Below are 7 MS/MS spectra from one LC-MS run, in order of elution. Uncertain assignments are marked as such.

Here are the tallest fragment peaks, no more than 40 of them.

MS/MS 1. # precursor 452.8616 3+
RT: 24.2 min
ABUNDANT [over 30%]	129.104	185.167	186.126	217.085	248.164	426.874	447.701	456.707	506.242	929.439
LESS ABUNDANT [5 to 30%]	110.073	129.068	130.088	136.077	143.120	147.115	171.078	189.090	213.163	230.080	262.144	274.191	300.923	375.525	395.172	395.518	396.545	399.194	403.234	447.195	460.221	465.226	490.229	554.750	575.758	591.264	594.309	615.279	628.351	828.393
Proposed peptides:
1. M(ox)TEM(ox)EYHEVR (fairly confident, 85%)
2. anything else (doubtful, 15%)
PTMs: oxidation on M1 and oxidation on M4
Chemical formula: C55H85N15O21S2
Monoisotopic mass: 1355.5486 Da
Precursor error: +10.6 ppm
Bond coverage: 3 of 9
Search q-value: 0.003
Taxon: Carnobacterium maltaromaticum
Peaks accounted for:
274.191  y2
403.234  y3
554.750  y8(2+)
110.073  imm. H
136.077  imm. Y

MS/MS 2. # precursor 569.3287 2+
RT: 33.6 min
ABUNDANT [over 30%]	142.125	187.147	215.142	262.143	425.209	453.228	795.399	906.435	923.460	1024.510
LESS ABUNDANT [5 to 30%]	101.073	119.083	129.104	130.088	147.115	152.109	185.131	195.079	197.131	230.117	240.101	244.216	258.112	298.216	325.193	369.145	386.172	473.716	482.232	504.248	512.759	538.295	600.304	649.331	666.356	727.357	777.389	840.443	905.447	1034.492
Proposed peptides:
1. AIIIASGAEHR (tentative, 50%)
2. anything else (tentative, 50%)
Peaks accounted for:
727.357  y7
840.443  y8
185.131  b2
298.216  b3

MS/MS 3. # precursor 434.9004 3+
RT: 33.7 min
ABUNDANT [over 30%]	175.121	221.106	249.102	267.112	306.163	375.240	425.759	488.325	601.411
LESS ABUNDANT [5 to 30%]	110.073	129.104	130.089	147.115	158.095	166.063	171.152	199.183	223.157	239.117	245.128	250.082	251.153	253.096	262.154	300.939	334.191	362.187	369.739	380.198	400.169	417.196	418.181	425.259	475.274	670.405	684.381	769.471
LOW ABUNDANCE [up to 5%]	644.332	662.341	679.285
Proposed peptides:
1. HFDKLDGTLEK (fairly confident, 90%)
PTMs: none
Chemical formula: C58H91N15O19
Monoisotopic mass: 1301.6616 Da
Precursor error: +13.6 ppm
Bond coverage: 3 of 10
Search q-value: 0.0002
Taxon: Carnobacterium maltaromaticum
Peaks accounted for:
147.115  y1
662.341  y6
400.169  b3
129.104  y1-H2O
130.089  y1-NH3
644.332  y6-H2O
110.073  imm. H

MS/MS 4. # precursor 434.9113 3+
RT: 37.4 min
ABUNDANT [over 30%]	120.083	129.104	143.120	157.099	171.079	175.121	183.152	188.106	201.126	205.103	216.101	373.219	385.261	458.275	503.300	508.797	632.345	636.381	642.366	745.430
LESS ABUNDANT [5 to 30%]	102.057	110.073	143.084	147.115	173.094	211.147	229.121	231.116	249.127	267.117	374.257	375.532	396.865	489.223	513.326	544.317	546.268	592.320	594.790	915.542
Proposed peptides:
1. NTATGILEEAKR (confident, 99%)
PTMs: none
Chemical formula: C54H95N17O20
Monoisotopic mass: 1301.6939 Da
Precursor error: +13.9 ppm
Bond coverage: 8 of 11
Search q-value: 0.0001
Taxon: Carnobacterium maltaromaticum
Peaks accounted for:
175.121  y1
374.257  y3
503.300  y4
632.345  y5
745.430  y6
373.219  y6(2+)
915.542  y8
458.275  y8(2+)
508.797  y9(2+)
544.317  y10(2+)
216.101  b2
188.106  a2
102.057  imm. E

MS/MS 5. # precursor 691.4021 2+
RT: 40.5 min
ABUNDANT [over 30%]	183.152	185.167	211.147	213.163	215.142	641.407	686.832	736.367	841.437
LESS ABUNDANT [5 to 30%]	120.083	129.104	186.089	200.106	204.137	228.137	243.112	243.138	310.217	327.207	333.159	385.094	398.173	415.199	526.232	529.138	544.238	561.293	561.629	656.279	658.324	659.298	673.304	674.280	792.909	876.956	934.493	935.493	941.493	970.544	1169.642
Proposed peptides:
1. LVAQSNQPLNLGK (fairly confident, 90%)
PTMs: none
Chemical formula: C60H104N18O19
Monoisotopic mass: 1380.7725 Da
Precursor error: +12.4 ppm
Bond coverage: 4 of 12
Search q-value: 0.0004
Taxon: Carnobacterium maltaromaticum
Peaks accounted for:
204.137  y2
641.407  y6
970.544  y9
1169.642  y11
213.163  b2
129.104  y1-H2O
185.167  a2

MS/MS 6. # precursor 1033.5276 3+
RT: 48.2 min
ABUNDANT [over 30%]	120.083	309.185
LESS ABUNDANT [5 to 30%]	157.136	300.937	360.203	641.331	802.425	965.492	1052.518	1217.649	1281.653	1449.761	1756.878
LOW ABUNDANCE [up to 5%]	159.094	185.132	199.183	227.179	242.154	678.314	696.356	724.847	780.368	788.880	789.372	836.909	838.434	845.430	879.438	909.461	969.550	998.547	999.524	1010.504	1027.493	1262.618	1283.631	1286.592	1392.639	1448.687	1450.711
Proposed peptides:
1. AISDYQLDKNNWQLQPSSTAAM(ox)TSTLAK (fairly confident, 90%)
PTMs: oxidation on M22
Chemical formula: C133H212N36O47S
Monoisotopic mass: 3097.5026 Da
Precursor error: +18.8 ppm
Bond coverage: 10 of 27
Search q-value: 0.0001
Taxon: Carnobacterium maltaromaticum
Peaks accounted for:
838.434  y8
909.461  y9
1010.504  y10
1281.653  y13
641.331  y13(2+)
185.132  b2
678.314  b6
1262.618  b11
1448.687  b12
724.847  b12(2+)
788.880  b13(2+)
845.430  b14(2+)
1217.649  y13-CH4SO
696.356  y14-H2O(2+)
780.368  b13-NH3(2+)
836.909  b14-NH3(2+)
157.136  a2
1027.493  precursor-H2O(3+)
159.094  imm. W

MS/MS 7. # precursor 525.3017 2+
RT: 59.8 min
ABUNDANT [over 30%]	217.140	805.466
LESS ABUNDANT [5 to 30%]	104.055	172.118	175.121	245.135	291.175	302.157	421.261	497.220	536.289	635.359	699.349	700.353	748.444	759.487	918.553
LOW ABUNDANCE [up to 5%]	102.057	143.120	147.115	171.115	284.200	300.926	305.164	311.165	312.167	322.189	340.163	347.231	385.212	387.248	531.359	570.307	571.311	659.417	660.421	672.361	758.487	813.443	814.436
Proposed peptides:
1. MIGLVDVFR (confident, 99%)
PTMs: none
Chemical formula: C48H80N12O12S
Monoisotopic mass: 1048.5739 Da
Precursor error: +14.2 ppm
Bond coverage: 8 of 8
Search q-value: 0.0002
Taxon: Carnobacterium maltaromaticum
Peaks accounted for:
175.121  y1
322.189  y2
421.261  y3
536.289  y4
635.359  y5
748.444  y6
805.466  y7
918.553  y8
245.135  b2
302.157  b3
305.164  y2-NH3
217.140  a2
143.120  internal IG-CO
171.115  internal IG
284.200  internal IGL
385.212  internal GLVD
104.055  imm. M
Likely co-fragmented peptide: RDALNEIVQALTVK (3+, m/z 523.98): y1 147.115, y3 347.231, y5 531.359, b5 570.307, y6 659.417, b6 699.349, y7 758.487

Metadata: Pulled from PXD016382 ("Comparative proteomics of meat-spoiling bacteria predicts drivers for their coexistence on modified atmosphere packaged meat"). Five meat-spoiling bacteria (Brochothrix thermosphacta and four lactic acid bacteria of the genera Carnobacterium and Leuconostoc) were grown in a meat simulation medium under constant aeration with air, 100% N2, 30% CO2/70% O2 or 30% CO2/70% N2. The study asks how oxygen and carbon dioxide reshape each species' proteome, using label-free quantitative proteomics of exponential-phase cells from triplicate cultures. Experimental condition: material: bacterial cells; medium: meat simulation medium; time: exponential growth phase. The proteins underwent trypsin digestion. Fragmentation: HCD; instrument: Q Exactive HF-X.